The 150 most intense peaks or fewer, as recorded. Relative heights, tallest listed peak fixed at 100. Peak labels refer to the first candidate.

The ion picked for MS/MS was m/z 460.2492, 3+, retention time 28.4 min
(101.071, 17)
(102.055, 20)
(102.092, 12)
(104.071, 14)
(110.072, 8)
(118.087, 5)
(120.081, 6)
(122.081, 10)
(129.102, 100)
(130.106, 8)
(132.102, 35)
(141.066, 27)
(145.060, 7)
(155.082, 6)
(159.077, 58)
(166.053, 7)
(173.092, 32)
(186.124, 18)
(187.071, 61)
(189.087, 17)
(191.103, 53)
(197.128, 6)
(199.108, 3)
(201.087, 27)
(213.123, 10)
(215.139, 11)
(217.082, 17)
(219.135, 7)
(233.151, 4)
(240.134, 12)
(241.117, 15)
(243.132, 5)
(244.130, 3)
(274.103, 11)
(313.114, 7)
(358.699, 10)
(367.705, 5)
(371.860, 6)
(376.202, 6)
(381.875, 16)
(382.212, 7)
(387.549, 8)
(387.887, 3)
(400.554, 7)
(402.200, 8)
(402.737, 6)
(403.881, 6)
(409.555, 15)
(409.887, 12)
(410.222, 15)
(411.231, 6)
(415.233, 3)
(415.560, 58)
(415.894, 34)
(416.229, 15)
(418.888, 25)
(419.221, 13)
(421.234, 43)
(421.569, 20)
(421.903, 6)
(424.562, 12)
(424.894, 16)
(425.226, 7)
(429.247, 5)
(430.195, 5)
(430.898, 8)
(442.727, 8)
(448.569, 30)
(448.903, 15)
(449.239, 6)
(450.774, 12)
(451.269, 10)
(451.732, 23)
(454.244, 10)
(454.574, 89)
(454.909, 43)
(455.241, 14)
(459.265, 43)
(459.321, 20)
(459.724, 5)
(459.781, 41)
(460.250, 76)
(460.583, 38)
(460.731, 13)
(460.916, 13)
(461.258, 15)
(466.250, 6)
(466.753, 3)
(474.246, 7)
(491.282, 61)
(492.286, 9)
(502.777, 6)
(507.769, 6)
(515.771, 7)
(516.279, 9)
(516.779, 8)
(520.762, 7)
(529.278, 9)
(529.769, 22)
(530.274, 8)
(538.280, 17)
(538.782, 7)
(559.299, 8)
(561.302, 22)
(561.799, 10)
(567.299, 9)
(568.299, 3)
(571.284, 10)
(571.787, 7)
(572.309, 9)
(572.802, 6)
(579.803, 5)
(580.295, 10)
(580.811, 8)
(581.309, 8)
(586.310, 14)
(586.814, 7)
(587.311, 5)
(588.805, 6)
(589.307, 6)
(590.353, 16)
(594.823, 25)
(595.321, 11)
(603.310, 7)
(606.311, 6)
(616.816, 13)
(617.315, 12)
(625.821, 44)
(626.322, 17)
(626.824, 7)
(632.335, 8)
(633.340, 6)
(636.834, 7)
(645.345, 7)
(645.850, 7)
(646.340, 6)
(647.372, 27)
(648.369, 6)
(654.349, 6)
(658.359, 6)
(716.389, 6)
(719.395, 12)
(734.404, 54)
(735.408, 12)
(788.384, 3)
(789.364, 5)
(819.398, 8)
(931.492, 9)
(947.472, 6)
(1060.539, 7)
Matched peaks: y(2) +TA at 191.10, y(9) 2+ at 561.30, y(10) 2+ +E at 625.82, b(6) at 819.40, b(7) 2+ +K at 474.25, b(8) 2+ +Q at 538.28, b(9) 2+ +L at 594.82, b(10) 2+ +T at 645.35, y(2)-H2O at 173.09, y(10)-H2O 2+ at 616.82, b(2)-H2O at 240.13, b(2)-NH3 at 241.12, b(8)-H2O 2+ at 529.28, b(8)-NH3 2+ at 529.77, b(9)-NH3 2+ at 586.31, b(10)-NH3 2+ at 636.83, precursor-H2O 3+ at 454.24, precursor-NH3 3+ at 454.57, precursor 3+ at 460.25, Imm-Q at 101.07, Imm-E at 102.06, Imm-F at 120.08, precursor-NH3 3+ isotope at 454.91, precursor-NH3 3+ 2nd isotope at 455.24, precursor 3+ isotope at 460.58, precursor 3+ 2nd isotope at 460.92, b(8)-NH3 2+ isotope at 530.27, b(8) 2+ isotope at 538.78, y(9) 2+ isotope at 561.80, b(9)-NH3 2+ isotope at 586.81, b(9)-NH3 2+ 2nd isotope at 587.31, b(9) 2+ isotope at 595.32, y(10)-H2O 2+ isotope at 617.32, y(10) 2+ isotope at 626.32, y(10) 2+ 2nd isotope at 626.82, b(10) 2+ isotope at 645.85
Best hit: KEFEREKQLTA
Reliability: almost certain
Modified residues: none
Elemental formula: C60H99N17O20
Monoisotopic mass: 1377.7252 Da
Mass error: +0.4 ppm
Share of listed intensity explained: 31%
Bond coverage: 7 of 10
Species: Homo sapiens
Measured neutral mass: 1377.726 Da
Residues the ladder does not order: F3-E6

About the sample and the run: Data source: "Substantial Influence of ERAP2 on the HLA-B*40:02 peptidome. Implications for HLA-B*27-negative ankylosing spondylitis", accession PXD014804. The origin of the sample is Homo sapiens. The sample: strain: HMy2.C1R transfected with HLA-B*40:02; material: B lymphoblastoid cells; extract: HLA class I-bound peptides (W6/32 immunoaffinity, acid elution). The peptides were not produced by a protease digestion step. Instrument and fragmentation method: Q Exactive, HCD.